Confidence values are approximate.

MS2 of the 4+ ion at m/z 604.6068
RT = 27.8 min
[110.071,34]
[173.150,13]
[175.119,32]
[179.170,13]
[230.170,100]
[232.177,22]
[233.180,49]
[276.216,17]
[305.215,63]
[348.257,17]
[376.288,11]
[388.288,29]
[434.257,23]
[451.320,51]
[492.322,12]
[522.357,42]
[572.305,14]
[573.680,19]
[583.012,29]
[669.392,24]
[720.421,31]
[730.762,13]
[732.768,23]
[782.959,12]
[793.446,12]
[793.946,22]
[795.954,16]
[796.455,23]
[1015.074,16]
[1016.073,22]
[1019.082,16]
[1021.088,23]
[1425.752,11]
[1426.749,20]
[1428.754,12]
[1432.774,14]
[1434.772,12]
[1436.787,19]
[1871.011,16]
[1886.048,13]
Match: [TMTpro]-EK[TMTpro]GK[TMTpro]FEDM[Oxidation]AK[TMTpro]
Conf.: probable
Chemical formula: C83[13C]28H183N17[15N]8O30S
Cleavages seen: 4 of 9
Precursor neutral mass: 2414.398 Da
Assignments: 305.22 whole tag, 434.26 b(1), 451.32 y(1), 522.36 y(2), 583.01 b(7)+++, 669.39 y(3), 720.42 y(4)-CH4SO

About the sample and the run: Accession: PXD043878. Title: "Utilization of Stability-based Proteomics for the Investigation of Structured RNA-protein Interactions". The biological source of the sample is Homo sapiens. Recorded for this sample: strain: LNCaP; material: nuclear lysate. The digesting enzyme was trypsin. Spectra from Orbitrap Exploris 480, fragmentation method HCD.